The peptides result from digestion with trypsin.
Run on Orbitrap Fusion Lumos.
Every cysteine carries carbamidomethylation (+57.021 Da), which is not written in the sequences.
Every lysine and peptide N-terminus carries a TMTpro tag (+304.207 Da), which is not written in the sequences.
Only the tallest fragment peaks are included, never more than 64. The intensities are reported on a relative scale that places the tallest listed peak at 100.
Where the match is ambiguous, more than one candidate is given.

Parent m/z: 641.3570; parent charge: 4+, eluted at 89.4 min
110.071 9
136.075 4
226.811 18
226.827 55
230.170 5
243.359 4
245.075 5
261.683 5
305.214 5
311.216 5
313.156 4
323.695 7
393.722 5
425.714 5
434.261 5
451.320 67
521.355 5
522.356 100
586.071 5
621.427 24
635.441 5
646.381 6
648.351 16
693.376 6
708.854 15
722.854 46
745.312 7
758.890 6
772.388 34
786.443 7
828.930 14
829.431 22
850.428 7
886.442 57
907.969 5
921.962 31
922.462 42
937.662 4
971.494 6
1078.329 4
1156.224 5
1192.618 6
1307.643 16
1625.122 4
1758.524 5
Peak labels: y1 (451.320), y2 (522.356), y2++ (261.683), y3 (621.427), y3++ (311.216), b1 (434.261), b3 (648.351), b4 (850.428), b7 (1192.618), b8 (1307.643), b9++ (722.854), b10++ (772.388), b11++ (828.930), b12++ (886.442), b13++ (921.962), b14++ (971.494), imm(H) (110.071), tag ion (305.214), b11++ iso1 (829.431), b13++ iso1 (922.462)
Possible identities:
* EVDW[Oxidation]TQLDHVIDAVVAK | fairly confident, 90%
PTMs: oxidation on W4
Formula: C103[13C]14H186N24[15N]4O35
Monoisotopic mass: 2561.3986 Da
Mass error: +0.1 ppm
Explained intensity: 72%
Cleavages seen: 13 of 16
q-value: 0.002
Measured neutral mass: 2561.399 Da
Residues the ladder does not order: V2-D3, T5-L7